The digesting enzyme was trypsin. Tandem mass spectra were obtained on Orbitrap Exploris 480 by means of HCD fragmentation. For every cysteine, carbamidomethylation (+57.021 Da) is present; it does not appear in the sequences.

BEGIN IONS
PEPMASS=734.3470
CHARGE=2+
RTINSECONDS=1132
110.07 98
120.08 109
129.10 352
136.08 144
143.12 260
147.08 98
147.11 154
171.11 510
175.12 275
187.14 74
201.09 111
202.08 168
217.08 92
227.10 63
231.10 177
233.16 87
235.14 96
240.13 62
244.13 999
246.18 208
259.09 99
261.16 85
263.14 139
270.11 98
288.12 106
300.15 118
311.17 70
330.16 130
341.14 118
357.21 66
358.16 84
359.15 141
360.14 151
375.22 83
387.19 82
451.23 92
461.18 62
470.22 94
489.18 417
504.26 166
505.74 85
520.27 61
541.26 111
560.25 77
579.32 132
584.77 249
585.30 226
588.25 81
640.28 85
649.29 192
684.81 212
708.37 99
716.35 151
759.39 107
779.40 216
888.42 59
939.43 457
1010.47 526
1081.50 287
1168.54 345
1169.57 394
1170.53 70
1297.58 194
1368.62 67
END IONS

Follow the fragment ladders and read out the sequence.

Precursor: m/z 734.3470; charge: 2+; neutral mass: 1466.679 Da.

y series read C-terminus first; origin at water plus a proton (19.018):
y1 175.12: +156.10 = R
y3 451.23: +276.11 = maybe E + F; order not shown
y4 579.32: +128.09 = K
y5 708.37: +129.05 = E
y6 779.40: +71.03 = A
y7 939.43: +160.03 = C(+57.02)
y8 1010.47: +71.04 = A
y9 1081.50: +71.03 = A
y10 1168.54: +87.04 = S
y11 1297.58: +129.04 = E
y12 1368.62: +71.04 = A
Final y -> MH+: 99.07 = V

The b-ion series, read from the N-terminus, with a start of 1.007 (one proton):
b2 171.11: +170.10 = maybe A + V, or G + L/I; order not shown
b3 300.15: +129.04 = E
b4 387.19: +87.04 = S

Putting the steps together: VAESAACAEK{276.11}R. This is not a full sequence.

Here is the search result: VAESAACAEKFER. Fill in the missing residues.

276.11 = FE (calculated 276.111)
Whole peptide: calculated 1466.682 Da, measured 1466.679.

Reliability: 0.99
Peak labels:
120.08 → F immonium
143.12 → a2
171.11 → b2
175.12 → y1
201.09 → internal-AE
217.08 → internal-ES
270.11 → internal-AES-H2O
288.12 → internal-AES
300.15 → b3
359.15 → internal-AESA
387.19 → b4
451.23 → y3
470.22 → y7 2+
505.74 → y8 2+
541.26 → y9 2+
579.32 → y4
584.77 → y10 2+
640.28 → y11-H2O 2+
649.29 → y11 2+
684.81 → y12 2+
708.37 → y5
779.40 → y6
939.43 → y7
1010.47 → y8
1081.50 → y9
1168.54 → y10
1297.58 → y11
1368.62 → y12